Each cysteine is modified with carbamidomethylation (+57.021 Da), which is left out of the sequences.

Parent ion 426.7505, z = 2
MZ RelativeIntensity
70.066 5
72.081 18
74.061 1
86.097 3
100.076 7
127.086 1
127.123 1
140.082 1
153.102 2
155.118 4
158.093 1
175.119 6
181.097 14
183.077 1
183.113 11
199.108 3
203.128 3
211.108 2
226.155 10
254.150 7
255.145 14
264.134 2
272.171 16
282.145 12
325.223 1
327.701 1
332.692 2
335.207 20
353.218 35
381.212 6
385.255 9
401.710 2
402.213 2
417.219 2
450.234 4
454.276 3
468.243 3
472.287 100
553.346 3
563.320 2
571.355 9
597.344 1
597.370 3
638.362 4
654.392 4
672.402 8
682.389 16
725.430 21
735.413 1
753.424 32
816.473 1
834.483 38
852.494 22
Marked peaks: no ion series assigned
Proposed peptide: no confident match

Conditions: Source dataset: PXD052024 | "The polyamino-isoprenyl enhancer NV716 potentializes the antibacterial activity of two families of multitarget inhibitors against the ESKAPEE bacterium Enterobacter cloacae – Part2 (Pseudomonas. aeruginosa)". The biological source of the sample is Pseudomonas aeruginosa BWHPSA046. The sample: strain: PAO1; material: total cell lysate; extract: streptavidin enrichment of desthiobiotin-clicked proteins. Protease for the digest: trypsin. Mass spectrometer: Q Exactive Plus. Charge deconvolution was applied to those fragments whose charge was readable.